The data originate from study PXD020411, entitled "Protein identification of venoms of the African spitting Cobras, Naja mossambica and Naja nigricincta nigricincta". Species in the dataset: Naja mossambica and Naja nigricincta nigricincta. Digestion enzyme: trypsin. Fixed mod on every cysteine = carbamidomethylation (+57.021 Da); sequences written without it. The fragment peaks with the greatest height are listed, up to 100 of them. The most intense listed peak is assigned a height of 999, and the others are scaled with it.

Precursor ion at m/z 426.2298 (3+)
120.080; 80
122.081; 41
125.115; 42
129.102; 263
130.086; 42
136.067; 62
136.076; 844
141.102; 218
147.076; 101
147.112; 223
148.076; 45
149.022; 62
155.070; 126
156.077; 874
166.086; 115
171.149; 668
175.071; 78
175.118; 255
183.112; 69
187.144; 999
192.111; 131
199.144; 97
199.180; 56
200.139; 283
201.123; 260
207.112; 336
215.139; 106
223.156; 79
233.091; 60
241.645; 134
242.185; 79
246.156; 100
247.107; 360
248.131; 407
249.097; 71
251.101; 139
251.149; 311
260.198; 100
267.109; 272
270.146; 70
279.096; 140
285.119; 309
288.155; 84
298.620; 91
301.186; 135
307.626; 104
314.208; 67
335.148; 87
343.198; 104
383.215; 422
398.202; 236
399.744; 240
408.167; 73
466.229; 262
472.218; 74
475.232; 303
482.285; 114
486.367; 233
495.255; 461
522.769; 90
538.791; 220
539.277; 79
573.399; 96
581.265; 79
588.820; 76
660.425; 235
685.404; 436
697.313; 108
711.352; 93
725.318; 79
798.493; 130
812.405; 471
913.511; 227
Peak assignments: [(187.144, "a2"), (812.405, "y7"), (383.215, "y3"), (475.232, "y8²⁺"), (466.229, "y8-H2O²⁺"), (175.118, "y1"), (398.202, "b7²⁺"), (241.645, "y4²⁺"), (192.111, "y3²⁺"), (482.285, "y4"), (215.139, "b2"), (246.156, "y2"), (711.352, "y6"), (522.769, "y9-H2O²⁺")]
Suggested sequence: TILHTNDVHAR
ID confidence: confident
Other candidates: none close
Modified residues: none
Theoretical neutral mass: 1275.6684 Da
Precursor mass error: -0.6 ppm
Share of listed intensity explained: 25%
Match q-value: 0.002
Specificity: one end was not made by the enzyme
Order taken from the database: T1-I2, N6-D7